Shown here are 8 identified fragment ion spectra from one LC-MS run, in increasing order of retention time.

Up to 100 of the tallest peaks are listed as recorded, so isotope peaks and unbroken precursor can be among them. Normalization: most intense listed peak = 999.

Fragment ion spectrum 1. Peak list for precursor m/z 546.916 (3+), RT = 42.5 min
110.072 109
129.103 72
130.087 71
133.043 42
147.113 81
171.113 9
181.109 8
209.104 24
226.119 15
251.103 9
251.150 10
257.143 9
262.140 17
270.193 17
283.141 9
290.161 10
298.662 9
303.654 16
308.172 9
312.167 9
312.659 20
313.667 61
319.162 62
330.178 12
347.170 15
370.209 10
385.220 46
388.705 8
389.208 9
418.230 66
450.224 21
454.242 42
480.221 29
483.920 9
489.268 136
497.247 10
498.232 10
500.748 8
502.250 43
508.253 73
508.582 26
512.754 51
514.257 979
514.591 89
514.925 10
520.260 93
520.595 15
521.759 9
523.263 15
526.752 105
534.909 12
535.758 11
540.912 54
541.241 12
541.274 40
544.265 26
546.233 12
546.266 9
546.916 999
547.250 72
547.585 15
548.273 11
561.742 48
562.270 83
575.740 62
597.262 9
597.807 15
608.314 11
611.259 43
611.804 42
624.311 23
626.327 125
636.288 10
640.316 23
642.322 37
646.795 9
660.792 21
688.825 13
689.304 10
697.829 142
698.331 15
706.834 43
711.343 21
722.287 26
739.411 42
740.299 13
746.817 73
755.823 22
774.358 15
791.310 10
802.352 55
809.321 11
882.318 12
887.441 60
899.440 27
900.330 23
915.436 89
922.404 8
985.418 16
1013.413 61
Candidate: RLDS[Phospho]STC[Carbamidomethyl]LHAVGDK (prob. 95%)
From protein: Glutamine--fructose-6-phosphate aminotransferase [isomerizing] 2 (Gfpt2, Q9Z2Z9) | Observed mass: 1637.726 Da
Marked peaks: 147.113 (y1), 262.140 (y2), 319.162 (y3), 418.230 (y4), 489.268 (y5), 626.327 (y6), 313.667 (y6 2+), 739.411 (y7), 370.209 (y7 2+), 899.440 (y8), 450.224 (y8 2+), 500.748 (y9 2+), 544.265 (y10 2+), 270.193 (b2), 385.220 (b3), 740.299 (b6), 900.330 (b7), 1013.413 (b8), 575.740 (b9 2+), 611.259 (b10 2+), 660.792 (b11 2+), 689.304 (b12 2+), 746.817 (b13 2+), 129.103 (y1-H2O), 130.087 (y1-NH3), 608.314 (y6-H2O), 636.288 (y12-H3PO4 2+), 454.242 (b4-H3PO4), 541.274 (b5-H3PO4), 642.322 (b6-H3PO4), 722.287 (b6-H2O), 802.352 (b7-H3PO4), 882.318 (b7-H2O), 915.436 (b8-H3PO4), 526.752 (b9-H3PO4 2+), 562.270 (b10-H3PO4 2+), 611.804 (b11-H3PO4 2+), 640.316 (b12-H3PO4 2+), 697.829 (b13-H3PO4 2+), 985.418 (a8), 514.257 (p-H3PO4 3+), 540.912 (p-H2O 3+), 546.916 (p 3+), 171.113 (int. AV), 181.109 (int. HA-CO), 209.104 (int. HA), 251.150 (int. LH), 308.172 (int. HAV), 110.072 (immonium H), 133.043 (immonium C(cam)), 514.591 (p-H3PO4 3+ iso1), 514.925 (p-H3PO4 3+ iso2), 547.250 (p 3+ iso1), 547.585 (p 3+ iso2), 698.331 (b13-H3PO4 2+ iso1)

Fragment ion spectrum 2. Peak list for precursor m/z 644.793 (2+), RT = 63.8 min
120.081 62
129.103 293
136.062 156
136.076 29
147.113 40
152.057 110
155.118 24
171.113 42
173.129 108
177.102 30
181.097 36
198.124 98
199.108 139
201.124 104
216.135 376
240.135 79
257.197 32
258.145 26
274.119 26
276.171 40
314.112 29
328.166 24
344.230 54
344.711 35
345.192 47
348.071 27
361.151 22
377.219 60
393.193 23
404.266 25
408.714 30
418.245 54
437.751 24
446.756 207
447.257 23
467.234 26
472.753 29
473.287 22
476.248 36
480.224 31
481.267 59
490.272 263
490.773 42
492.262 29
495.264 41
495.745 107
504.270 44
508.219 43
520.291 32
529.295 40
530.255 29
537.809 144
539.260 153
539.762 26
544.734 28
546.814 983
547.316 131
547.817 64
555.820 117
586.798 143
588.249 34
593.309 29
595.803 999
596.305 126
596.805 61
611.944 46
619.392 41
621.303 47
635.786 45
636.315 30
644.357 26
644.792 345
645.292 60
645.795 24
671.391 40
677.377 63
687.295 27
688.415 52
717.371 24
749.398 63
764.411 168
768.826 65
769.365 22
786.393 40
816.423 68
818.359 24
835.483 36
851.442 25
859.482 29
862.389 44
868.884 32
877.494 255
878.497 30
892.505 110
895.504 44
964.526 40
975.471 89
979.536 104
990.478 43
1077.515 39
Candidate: LSGFS[Phospho]FKKS[Phospho]K (prob. 99%)
From protein: Myristoylated alanine-rich C-kinase substrate (Marcks, P26645) | Observed mass: 1287.571 Da
Marked peaks: 147.113 (y1), 314.112 (y2), 717.371 (y5), 544.734 (y8 2+), 588.249 (y9 2+), 201.124 (b2), 258.145 (b3), 975.471 (b8), 129.103 (y1-H2O), 216.135 (y2-H3PO4), 344.230 (y3-H3PO4), 619.392 (y5-H3PO4), 786.393 (y6-H3PO4), 467.234 (y7-H3PO4 2+), 990.478 (y8-H3PO4), 495.745 (y8-H3PO4 2+), 1077.515 (y9-H3PO4), 539.260 (y9-H3PO4 2+), 240.135 (b3-H2O), 621.303 (b6-H3PO4), 749.398 (b7-H3PO4), 877.494 (b8-H3PO4), 173.129 (a2), 595.803 (p-H3PO4 2+), 635.786 (p-H2O 2+), 644.792 (p 2+), 404.266 (int. FKK), 120.081 (immonium F), 539.762 (y9-H3PO4 2+ iso1), 596.305 (p-H3PO4 2+ iso1), 596.805 (p-H3PO4 2+ iso2), 645.292 (p 2+ iso1), 645.795 (p 2+ iso2), 878.497 (b8-H3PO4 iso1)

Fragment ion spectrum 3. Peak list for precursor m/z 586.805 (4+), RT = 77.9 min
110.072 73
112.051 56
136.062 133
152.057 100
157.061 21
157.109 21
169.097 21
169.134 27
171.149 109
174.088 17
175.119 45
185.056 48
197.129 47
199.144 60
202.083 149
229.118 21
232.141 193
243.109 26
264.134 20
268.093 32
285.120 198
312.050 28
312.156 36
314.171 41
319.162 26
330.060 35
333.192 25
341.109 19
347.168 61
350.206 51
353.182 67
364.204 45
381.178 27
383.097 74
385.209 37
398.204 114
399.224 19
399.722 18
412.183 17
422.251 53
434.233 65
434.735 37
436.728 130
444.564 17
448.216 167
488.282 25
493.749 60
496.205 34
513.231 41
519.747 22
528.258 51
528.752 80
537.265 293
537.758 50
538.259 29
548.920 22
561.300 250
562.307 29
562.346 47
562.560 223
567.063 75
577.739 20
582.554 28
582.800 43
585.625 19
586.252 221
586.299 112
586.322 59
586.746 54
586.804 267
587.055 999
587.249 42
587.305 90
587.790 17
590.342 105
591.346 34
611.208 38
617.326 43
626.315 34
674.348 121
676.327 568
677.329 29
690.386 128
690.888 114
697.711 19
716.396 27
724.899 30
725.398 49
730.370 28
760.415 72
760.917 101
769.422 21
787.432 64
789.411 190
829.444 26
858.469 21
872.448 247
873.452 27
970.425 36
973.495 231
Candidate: RPPAPAHAS[Phospho]PIRAPEVEELAR (prob. 90%)
From protein: Nestin (Nes, Q6P5H2) | Observed mass: 2343.191 Da
Marked peaks: 175.119 (y1), 488.282 (y4), 617.326 (y5), 716.396 (y6), 690.386 (y12 2+), 422.251 (b4), 590.342 (b6), 364.204 (b7 2+), 444.564 (b12 3+), 157.109 (y1-H2O), 724.899 (y13-H3PO4 2+), 760.415 (y14-H3PO4 2+), 434.233 (b9-H3PO4 2+), 562.346 (a6), 586.804 (p 4+), 110.072 (immonium H), 434.735 (b9-H3PO4 2+ iso1), 591.346 (b6 iso1), 690.888 (y12 2+ iso1), 725.398 (y13-H3PO4 2+ iso1), 760.917 (y14-H3PO4 2+ iso1)

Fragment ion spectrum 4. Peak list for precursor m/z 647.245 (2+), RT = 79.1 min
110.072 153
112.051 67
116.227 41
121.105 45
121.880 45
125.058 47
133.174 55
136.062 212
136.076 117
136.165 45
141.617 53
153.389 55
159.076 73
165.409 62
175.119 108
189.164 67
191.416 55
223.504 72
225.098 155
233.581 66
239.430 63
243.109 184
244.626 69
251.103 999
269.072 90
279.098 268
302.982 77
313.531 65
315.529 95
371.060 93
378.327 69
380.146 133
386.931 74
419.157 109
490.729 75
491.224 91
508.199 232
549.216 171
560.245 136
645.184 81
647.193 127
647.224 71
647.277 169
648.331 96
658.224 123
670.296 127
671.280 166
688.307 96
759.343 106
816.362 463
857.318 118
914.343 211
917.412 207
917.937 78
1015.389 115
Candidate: DYTGAQS[Phospho]FTHS (prob. 95%); DYTGAQSFT[Phospho]HS (prob. 5%)
The peaks do not settle the modification site.
From protein: Myelin protein zero-like 1 (Mpzl1, A0A0R4J0V2) | Observed mass: 1292.475 Da
Marked peaks for the leading candidate: 243.109 (y2), 491.224 (y4), 658.224 (y5), 857.318 (y7), 914.343 (y8), 1015.389 (y9), 279.098 (b2), 380.146 (b3), 508.199 (b5), 225.098 (y2-H2O), 560.245 (y5-H3PO4), 688.307 (y6-H3PO4), 759.343 (y7-H3PO4), 816.362 (y8-H3PO4), 917.412 (y9-H3PO4), 419.157 (b4-H2O), 251.103 (a2), 159.076 (int. TG), 110.072 (immonium H), 136.076 (immonium Y)

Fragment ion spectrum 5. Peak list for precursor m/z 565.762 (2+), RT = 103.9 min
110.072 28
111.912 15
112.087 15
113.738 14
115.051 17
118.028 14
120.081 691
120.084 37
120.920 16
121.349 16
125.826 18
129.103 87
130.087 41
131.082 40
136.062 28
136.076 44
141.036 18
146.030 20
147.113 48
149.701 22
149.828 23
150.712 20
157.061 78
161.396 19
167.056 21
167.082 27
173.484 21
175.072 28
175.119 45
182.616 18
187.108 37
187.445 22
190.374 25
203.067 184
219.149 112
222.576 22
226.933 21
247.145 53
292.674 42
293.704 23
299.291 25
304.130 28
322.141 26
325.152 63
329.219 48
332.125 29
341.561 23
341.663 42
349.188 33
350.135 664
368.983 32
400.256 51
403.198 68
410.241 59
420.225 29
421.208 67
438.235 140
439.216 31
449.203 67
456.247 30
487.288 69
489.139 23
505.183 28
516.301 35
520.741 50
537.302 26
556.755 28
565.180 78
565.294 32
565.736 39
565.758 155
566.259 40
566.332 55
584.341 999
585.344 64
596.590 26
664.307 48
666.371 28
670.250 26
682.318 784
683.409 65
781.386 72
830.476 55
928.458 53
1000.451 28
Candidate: SDFVPSAS[Phospho]IK (prob. 95%)
From protein: Vacuolar protein sorting 13D (Vps13d, B1ART2) | Observed mass: 1129.509 Da
Marked peaks: 147.113 (y1), 682.318 (y6), 341.663 (y6 2+), 781.386 (y7), 928.458 (y8), 203.067 (b2), 350.135 (b3), 449.203 (b4), 129.103 (y1-H2O), 130.087 (y1-NH3), 329.219 (y3-H3PO4), 400.256 (y4-H3PO4), 487.288 (y5-H3PO4), 584.341 (y6-H3PO4), 664.307 (y6-H2O), 292.674 (y6-H3PO4 2+), 683.409 (y7-H3PO4), 830.476 (y8-H3PO4), 332.125 (b3-H2O), 175.072 (a2), 322.141 (a3), 421.208 (a4), 556.755 (p-H2O 2+), 565.758 (p 2+), 219.149 (int. FV-CO), 247.145 (int. FV), 120.081 (immonium F), 566.259 (p 2+ iso1), 585.344 (y6-H3PO4 iso1)

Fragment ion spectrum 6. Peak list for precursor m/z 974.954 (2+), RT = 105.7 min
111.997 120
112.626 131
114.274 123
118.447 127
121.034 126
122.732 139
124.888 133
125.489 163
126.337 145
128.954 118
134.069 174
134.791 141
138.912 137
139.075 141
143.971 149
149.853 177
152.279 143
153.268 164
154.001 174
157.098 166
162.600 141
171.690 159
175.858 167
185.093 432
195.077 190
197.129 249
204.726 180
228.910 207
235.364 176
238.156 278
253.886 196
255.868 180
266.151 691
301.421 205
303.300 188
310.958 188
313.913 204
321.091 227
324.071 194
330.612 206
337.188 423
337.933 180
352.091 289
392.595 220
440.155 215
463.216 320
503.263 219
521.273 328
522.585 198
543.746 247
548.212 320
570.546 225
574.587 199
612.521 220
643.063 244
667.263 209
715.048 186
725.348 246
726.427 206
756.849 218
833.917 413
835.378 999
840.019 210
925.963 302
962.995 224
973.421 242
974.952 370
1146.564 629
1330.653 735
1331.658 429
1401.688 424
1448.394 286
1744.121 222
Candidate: SPS[Phospho]PVAPSPLTPTSSSGDGK (prob. 85%)
From protein: RAB6-interacting golgin (Gorab, Q8BRM2) | Observed mass: 1947.893 Da
Marked peaks: 463.216 (y5), 835.378 (y9), 1146.564 (y12), 1330.653 (y14), 1401.688 (y15), 185.093 (b2), 352.091 (b3), 548.212 (b5), 833.917 (y18-H3PO4 2+), 521.273 (b6-H3PO4), 157.098 (a2), 925.963 (p-H3PO4 2+), 974.952 (p 2+), 1331.658 (y14 iso1)

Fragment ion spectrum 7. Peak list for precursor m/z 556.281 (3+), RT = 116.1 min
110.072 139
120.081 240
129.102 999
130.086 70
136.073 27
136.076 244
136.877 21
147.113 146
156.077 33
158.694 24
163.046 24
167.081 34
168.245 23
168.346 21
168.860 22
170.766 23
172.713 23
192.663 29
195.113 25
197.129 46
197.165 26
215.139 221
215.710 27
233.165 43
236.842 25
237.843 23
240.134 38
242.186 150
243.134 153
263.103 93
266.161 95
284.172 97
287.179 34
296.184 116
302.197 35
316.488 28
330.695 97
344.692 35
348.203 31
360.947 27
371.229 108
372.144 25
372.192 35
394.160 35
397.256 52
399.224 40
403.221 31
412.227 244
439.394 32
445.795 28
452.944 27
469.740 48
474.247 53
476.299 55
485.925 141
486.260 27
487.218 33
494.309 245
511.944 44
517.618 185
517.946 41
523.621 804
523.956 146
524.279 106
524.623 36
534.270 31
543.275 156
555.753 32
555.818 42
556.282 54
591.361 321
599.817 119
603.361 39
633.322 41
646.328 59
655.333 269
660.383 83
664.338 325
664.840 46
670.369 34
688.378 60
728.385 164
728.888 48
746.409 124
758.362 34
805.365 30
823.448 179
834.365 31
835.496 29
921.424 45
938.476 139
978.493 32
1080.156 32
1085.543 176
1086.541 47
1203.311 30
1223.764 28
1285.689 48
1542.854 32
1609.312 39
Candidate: LKELFDYS[Phospho]PPLHK (prob. 99%)
From protein: Bcl-2-associated transcription factor 1 (Bclaf1, Q8K019) | Observed mass: 1665.821 Da
Marked peaks: 147.113 (y1), 284.172 (y2), 397.256 (y3), 494.309 (y4), 591.361 (y5), 296.184 (y5 2+), 758.362 (y6), 921.424 (y7), 242.186 (b2), 371.229 (b3), 746.409 (b6), 129.102 (y1-H2O), 130.086 (y1-NH3), 266.161 (y2-H2O), 476.299 (y4-H2O), 660.383 (y6-H3PO4), 330.695 (y6-H3PO4 2+), 823.448 (y7-H3PO4), 412.227 (y7-H3PO4 2+), 938.476 (y8-H3PO4), 469.740 (y8-H3PO4 2+), 1085.543 (y9-H3PO4), 543.275 (y9-H3PO4 2+), 599.817 (y10-H3PO4 2+), 664.338 (y11-H3PO4 2+), 978.493 (b8-H3PO4), 1285.689 (b11-H3PO4), 523.621 (p-H3PO4 3+), 556.282 (p 3+), 195.113 (int. PP), 215.139 (int. EL-CO), 243.134 (int. EL), 263.103 (int. FD), 348.203 (int. PLH), 110.072 (immonium H), 120.081 (immonium F), 136.076 (immonium Y), 523.956 (p-H3PO4 3+ iso1), 664.840 (y11-H3PO4 2+ iso1), 1086.541 (y9-H3PO4 iso1)

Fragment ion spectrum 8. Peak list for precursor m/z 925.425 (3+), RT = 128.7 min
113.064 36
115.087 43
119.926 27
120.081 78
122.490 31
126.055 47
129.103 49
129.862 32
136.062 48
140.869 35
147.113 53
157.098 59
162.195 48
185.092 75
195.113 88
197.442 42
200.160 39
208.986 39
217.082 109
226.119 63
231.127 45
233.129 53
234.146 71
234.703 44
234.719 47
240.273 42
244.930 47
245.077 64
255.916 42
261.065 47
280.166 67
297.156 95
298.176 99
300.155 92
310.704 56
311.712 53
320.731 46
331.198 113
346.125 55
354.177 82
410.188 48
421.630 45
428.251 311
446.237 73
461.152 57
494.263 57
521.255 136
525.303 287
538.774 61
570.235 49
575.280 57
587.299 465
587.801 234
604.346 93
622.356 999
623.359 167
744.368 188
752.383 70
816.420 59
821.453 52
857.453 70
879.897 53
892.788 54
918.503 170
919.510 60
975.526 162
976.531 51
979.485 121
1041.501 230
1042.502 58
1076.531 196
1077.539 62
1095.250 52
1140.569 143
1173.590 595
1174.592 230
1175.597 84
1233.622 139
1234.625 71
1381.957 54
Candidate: FPVREDLS[Phospho]DVTDEDTGPAQPPPPSK (prob. 99%)
From protein: Rab-like protein 6 (Rabl6, Q5U3K5) | Observed mass: 2773.253 Da
Marked peaks: 147.113 (y1), 234.146 (y2), 331.198 (y3), 428.251 (y4), 525.303 (y5), 622.356 (y6), 821.453 (y8), 918.503 (y9), 975.526 (y10), 744.368 (b6), 857.453 (b7), 129.103 (y1-H2O), 157.098 (y3-H2O 2+), 604.346 (y6-H2O), 1173.590 (y12-H2O), 587.299 (y12-H2O 2+), 1041.501 (b9-H3PO4), 521.255 (b9-H3PO4 2+), 1140.569 (b10-H3PO4), 879.897 (b16-H3PO4 2+), 185.092 (int. PS), 195.113 (int. PP), 217.082 (int. TD), 226.119 (int. QP), 245.077 (int. ED), 297.156 (int. PAQ), 346.125 (int. TDE), 354.177 (int. GPAQ), 461.152 (int. TDED), 120.081 (immonium F), 587.801 (y12-H2O 2+ iso1), 623.359 (y6 iso1), 919.510 (y9 iso1), 976.531 (y10 iso1), 1042.502 (b9-H3PO4 iso1), 1174.592 (y12-H2O iso1), 1175.597 (y12-H2O iso2)

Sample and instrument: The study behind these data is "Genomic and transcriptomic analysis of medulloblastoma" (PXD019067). Taxonomy: Mus musculus. The study asks how loss of the nuclear-envelope phosphatase CTDNEP1 drives MYC-amplified medulloblastoma. Label-free phosphoproteomics compared primary cerebellar neural progenitor cells from Ctdnep1 conditional knockout mice with control mice to find candidate CTDNEP1 substrates. Primary cerebellar neural progenitor cells, trypsin digestion, phosphopeptide analysis; nano-LC (EASY-nLC 1200, PepMap C18, 260 min gradient) on Orbitrap Fusion Lumos, data-dependent HCD MS/MS, label-free; PEAKS Studio 8.5. Experimental condition: material: cerebellar neural progenitor cells (primary culture); extract: phosphopeptides. The proteins were cleaved with trypsin.